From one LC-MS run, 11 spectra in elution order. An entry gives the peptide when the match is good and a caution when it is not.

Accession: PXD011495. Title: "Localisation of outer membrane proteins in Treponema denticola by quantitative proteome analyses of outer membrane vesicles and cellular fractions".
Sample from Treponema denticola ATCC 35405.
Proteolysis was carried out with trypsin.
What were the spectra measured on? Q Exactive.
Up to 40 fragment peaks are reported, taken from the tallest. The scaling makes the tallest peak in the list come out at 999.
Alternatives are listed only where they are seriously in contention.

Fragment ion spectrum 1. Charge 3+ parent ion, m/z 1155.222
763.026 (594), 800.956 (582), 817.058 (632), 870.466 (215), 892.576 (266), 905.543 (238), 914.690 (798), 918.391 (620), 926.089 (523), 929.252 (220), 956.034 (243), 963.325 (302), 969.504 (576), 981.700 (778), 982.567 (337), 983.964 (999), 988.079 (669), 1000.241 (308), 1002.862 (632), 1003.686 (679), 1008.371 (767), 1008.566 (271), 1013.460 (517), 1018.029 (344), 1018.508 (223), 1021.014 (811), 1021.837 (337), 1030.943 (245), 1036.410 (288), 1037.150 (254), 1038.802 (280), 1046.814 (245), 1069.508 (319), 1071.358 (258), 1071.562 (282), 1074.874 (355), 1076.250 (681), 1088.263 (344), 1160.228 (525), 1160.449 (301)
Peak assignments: no assignments
Plausible peptides: unknown

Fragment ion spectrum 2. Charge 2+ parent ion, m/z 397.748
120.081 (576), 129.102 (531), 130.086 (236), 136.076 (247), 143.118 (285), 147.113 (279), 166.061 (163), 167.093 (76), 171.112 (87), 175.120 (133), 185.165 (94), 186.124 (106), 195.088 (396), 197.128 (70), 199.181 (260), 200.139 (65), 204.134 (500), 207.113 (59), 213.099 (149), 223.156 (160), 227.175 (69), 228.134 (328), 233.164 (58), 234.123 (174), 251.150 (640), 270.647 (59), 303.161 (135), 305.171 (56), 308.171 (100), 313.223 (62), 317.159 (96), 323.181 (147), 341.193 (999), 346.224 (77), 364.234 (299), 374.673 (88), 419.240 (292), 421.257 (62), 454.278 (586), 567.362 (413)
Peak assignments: y3 at 341.193, y4 at 454.278, y1-H2O at 129.102, y2 at 204.134, y5 at 567.362, b3 at 228.134, int(ILH) at 364.234, y1 at 147.113, y1-NH3 at 130.086, y3-H2O at 323.181, y2-H2O at 186.124, int(LHG) at 308.171, a3 at 200.139, int(ILHG) at 421.257
Plausible peptides:
* GGLILHGK - 0.95
Modifications: none | Formula: C36H63N11O9 | Monoisotopic mass: 793.4810 Da | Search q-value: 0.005 | Protein match: Peptide ABC transporter, periplasmic peptide-binding protein, putative (TDE_2629, Q73JE6)

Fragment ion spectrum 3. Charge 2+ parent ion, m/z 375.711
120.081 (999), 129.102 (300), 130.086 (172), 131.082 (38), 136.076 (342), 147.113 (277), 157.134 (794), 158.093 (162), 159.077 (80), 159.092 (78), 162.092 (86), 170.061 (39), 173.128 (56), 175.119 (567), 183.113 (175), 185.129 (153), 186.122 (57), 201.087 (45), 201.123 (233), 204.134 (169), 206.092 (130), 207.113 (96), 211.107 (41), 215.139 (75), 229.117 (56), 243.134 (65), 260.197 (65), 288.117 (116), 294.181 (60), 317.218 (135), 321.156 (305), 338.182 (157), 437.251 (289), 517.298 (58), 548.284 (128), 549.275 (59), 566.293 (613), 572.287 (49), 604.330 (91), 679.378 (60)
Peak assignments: no assignments
Plausible peptides: unknown

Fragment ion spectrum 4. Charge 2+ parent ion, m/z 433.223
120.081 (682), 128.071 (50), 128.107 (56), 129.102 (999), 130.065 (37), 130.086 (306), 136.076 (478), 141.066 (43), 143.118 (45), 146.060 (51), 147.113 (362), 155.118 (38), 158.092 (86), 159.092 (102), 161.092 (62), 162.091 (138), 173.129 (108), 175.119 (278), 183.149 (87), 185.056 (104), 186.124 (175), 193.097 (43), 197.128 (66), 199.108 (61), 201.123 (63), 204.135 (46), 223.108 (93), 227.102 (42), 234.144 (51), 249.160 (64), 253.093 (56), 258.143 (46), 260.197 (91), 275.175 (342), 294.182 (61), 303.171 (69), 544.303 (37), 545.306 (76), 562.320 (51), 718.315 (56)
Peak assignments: no assignments
Plausible peptides: unassigned

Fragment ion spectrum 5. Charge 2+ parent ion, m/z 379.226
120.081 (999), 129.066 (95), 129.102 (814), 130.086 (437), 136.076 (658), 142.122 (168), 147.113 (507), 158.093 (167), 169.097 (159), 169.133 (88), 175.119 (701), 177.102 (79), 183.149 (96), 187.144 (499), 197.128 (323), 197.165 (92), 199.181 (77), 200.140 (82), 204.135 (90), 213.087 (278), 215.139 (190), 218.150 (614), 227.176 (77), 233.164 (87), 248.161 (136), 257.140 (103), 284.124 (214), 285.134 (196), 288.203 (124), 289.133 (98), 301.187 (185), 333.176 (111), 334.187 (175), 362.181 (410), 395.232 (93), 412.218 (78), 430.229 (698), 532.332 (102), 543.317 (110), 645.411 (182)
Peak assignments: y1-H2O at 129.102, y4 at 430.229, y2 at 218.150, y1 at 147.113, a2 at 187.144, y1-NH3 at 130.086, b2-H2O at 197.128, int(PDA) at 284.124, b2 at 215.139, y3 at 333.176, y5 at 543.317, y2-H2O at 200.140, y4-H2O at 412.218
Plausible peptides:
* ITIPDAK - 0.95
Modifications: none | Formula: C34H60N8O11 | Monoisotopic mass: 756.4382 Da | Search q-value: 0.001 | Protein match: Uncharacterized protein (TDE_1030, Q73NX2)

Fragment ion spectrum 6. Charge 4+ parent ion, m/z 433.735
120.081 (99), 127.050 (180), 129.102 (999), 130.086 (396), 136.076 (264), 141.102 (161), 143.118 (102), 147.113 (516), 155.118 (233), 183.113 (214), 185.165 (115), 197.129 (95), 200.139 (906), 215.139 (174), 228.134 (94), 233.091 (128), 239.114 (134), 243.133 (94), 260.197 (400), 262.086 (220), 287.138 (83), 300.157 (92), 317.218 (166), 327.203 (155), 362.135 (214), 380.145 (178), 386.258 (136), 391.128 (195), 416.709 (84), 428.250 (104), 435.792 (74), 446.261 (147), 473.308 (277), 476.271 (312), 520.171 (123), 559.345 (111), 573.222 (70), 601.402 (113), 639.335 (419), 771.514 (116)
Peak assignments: no assignments
Plausible peptides: no reliable match

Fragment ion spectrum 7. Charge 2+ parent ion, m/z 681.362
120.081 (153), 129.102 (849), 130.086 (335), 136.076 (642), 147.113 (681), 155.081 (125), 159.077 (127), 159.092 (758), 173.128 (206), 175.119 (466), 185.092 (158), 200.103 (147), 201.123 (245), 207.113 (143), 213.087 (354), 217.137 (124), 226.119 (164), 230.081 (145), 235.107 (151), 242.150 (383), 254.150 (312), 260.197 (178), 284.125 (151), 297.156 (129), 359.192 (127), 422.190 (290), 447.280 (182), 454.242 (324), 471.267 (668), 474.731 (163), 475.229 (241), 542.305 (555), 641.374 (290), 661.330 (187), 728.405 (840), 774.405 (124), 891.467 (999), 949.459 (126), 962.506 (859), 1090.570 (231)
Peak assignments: no assignments
Plausible peptides: none found

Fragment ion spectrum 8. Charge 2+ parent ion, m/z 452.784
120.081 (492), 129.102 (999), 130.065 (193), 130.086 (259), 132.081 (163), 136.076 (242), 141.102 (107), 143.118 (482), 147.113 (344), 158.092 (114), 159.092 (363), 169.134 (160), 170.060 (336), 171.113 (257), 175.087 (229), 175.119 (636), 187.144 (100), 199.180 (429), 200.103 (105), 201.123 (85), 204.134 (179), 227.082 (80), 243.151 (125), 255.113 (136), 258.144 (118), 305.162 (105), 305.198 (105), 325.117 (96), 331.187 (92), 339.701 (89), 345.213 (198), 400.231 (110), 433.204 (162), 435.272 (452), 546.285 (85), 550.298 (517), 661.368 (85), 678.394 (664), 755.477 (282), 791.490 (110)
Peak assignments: y5 at 678.394, y1 at 175.119, y4 at 550.298, imm. F at 120.081, y3 at 435.272, a2 at 199.180, y1-NH3 at 158.092, y2-NH3 at 305.162, y5-NH3++ at 331.187, y5++ at 339.701, y5-NH3 at 661.368
Plausible peptides:
* LIKDIFR - 0.90
Modifications: none | Formula: C43H73N11O10 | Monoisotopic mass: 903.5542 Da | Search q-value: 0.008 | Protein match: Protein translocase subunit SecA (secA, Q73LG6)

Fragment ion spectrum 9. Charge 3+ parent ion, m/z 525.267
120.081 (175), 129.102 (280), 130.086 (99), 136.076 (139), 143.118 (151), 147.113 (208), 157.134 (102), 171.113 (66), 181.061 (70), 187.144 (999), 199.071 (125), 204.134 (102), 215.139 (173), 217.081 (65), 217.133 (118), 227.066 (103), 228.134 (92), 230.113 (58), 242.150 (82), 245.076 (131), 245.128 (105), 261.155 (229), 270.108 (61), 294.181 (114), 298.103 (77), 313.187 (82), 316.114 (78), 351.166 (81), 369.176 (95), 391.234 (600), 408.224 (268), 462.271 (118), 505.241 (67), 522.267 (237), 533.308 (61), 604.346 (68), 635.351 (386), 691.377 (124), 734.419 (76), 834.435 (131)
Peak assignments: no assignments
Plausible peptides: unknown

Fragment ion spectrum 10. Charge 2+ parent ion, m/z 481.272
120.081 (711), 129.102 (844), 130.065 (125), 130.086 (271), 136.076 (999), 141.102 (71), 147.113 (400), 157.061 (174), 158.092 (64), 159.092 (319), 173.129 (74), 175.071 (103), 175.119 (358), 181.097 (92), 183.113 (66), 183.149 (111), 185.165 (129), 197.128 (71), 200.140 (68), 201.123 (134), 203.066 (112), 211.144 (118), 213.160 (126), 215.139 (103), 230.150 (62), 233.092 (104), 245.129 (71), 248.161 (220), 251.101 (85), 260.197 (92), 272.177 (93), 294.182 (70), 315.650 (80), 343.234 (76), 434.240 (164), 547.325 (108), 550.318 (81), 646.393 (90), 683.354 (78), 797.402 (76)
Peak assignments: y1-H2O at 129.102, y1 at 147.113, imm. W at 159.092, y1-NH3 at 130.086, y2 at 248.161, y3 at 434.240, b2 at 203.066, y4 at 547.325, a2 at 175.071, y5 at 646.393, y2-H2O at 230.150
Plausible peptides:
* SDIVLWTK - 0.98
Modifications: none | Formula: C45H72N10O13 | Monoisotopic mass: 960.5280 Da | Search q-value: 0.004 | Protein match: Uncharacterized protein (TDE_0557, Q73Q86)

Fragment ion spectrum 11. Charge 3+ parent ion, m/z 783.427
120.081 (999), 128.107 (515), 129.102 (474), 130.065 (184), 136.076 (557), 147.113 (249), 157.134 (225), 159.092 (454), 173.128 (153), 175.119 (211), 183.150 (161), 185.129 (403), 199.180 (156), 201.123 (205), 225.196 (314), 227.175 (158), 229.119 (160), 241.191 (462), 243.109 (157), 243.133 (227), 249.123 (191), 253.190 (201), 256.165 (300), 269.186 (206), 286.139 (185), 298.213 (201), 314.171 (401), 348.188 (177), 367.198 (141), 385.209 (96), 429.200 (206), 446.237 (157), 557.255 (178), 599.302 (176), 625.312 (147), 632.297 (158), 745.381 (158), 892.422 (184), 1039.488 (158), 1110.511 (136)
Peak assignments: no assignments
Plausible peptides: no reliable match